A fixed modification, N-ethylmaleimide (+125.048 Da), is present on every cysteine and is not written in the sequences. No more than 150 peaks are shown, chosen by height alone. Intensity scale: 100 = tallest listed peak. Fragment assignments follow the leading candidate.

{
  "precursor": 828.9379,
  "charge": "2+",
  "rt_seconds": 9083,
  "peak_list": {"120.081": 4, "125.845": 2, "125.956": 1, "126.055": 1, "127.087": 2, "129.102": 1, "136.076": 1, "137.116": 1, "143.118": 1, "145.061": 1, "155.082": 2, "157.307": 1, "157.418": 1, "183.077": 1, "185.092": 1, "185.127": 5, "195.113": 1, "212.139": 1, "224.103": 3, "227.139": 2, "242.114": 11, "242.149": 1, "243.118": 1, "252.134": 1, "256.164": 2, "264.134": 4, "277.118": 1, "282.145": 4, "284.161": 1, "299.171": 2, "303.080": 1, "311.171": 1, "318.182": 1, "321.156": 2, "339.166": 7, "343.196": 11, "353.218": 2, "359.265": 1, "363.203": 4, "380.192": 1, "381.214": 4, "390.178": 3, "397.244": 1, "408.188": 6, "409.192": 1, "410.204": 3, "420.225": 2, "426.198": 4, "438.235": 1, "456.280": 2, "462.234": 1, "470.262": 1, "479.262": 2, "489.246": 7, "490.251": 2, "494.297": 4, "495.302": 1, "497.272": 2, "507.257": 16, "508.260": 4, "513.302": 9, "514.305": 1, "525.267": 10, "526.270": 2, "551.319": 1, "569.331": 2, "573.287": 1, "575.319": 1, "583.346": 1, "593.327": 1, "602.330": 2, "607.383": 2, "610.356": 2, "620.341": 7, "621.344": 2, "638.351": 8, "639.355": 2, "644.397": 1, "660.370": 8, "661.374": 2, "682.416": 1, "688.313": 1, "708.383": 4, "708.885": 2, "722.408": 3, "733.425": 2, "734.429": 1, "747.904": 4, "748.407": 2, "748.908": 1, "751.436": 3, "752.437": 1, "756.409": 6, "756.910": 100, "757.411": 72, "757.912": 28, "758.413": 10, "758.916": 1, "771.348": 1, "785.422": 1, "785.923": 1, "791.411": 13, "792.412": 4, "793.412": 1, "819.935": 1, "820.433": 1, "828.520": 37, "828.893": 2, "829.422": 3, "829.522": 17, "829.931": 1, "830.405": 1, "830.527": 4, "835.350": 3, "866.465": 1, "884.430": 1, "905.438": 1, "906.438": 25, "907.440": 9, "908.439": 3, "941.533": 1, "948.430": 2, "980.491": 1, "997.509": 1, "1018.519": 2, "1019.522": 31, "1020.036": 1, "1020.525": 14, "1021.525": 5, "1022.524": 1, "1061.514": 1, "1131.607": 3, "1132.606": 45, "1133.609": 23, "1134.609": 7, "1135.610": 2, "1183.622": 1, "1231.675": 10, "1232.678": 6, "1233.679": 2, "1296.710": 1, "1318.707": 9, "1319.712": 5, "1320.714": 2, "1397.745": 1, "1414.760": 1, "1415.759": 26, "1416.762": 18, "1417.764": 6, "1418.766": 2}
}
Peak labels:
185.127  y_1+ +R[+10.0083]
256.164  y_2+ +A
343.196  y_3+ +S
456.280  y_4+ +I
513.302  y_5+ +G
660.370  y_6+ +F
791.411  y_7+ +M
906.438  y_8+ +D
1019.522  y_9+ +I
1132.606  y_10+ +L
1231.675  y_11+ +V
1318.707  y_12+ +S
1415.759  y_13+ +P
708.383  y_13++
756.910  y_14++ +P
785.422  y_15++ +G
145.061  b_2+ +SG
242.114  b_3+ +P
339.166  b_4+ +P
426.198  b_5+ +S
525.267  b_6+ +V
638.351  b_7+ +L
751.436  b_8+ +I
866.465  b_9+ +D
997.509  b_10+ +M
1397.745  y_13-H2O+
747.904  y_14-H2O++
224.103  b_3-H2O+
321.156  b_4-H2O+
408.188  b_5-H2O+
507.257  b_6-H2O+
620.341  b_7-H2O+
733.425  b_8-H2O+
311.171  a_4+
497.272  a_6+
610.356  a_7+
819.935  p-H2O++
127.087  internal GP-CO
155.082  internal GP
185.092  internal PS
195.113  internal PP
252.134  internal GPP
264.134  internal PPS-H2O
282.145  internal PPS
284.161  internal PSV
318.182  internal FGI
381.214  internal PPSV
397.244  internal PSVL
494.297  internal PPSVL
607.383  internal PPSVLI
120.081  Imm-F
243.118  b_3+ M+1
409.192  b_5-H2O+ M+1
495.302  internal PPSVL M+1
508.260  b_6-H2O+ M+1
514.305  y_5+ M+1
526.270  b_6+ M+1
621.344  b_7-H2O+ M+1
639.355  b_7+ M+1
661.374  y_6+ M+1
708.885  y_13++ M+1
734.429  b_8-H2O+ M+1
748.407  y_14-H2O++ M+1
748.908  y_14-H2O++ M+2
752.437  b_8+ M+1
757.411  y_14++ M+1
757.912  y_14++ M+2
758.413  y_14++ M+3
785.923  y_15++ M+1
792.412  y_7+ M+1
793.412  y_7+ M+2
820.433  p-H2O++ M+1
907.440  y_8+ M+1
908.439  y_8+ M+2
1020.525  y_9+ M+1
1021.525  y_9+ M+2
1022.524  y_9+ M+3
1133.609  y_10+ M+1
1134.609  y_10+ M+2
1135.610  y_10+ M+3
1232.678  y_11+ M+1
1233.679  y_11+ M+2
1319.712  y_12+ M+1
1320.714  y_12+ M+2
1416.762  y_13+ M+1
1417.764  y_13+ M+2
1418.766  y_13+ M+3
Interpretation: SGPPSVLIDMFGISAR[+10.0083]
Est. probability: 0.99
Other possibilities: none
Molecular formula: C67[13C]6H119N15[15N]4O22S
Error: +1.9 ppm
Intensity explained: 81%
Bonds covered: 15 of 15
Species: Drosophila melanogaster
Precursor neutral mass: 1655.861 Da
Order not shown by the fragments: none

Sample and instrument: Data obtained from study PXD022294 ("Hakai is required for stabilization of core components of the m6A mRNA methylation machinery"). This sample is of Drosophila melanogaster origin. The sample: strain: S2R+; material: cells; silac mix: Hakai knockdown (heavy) vs lacZ control knockdown (light), forward. For digestion, trypsin was used. Fragmentation: HCD; instrument: Q Exactive Plus.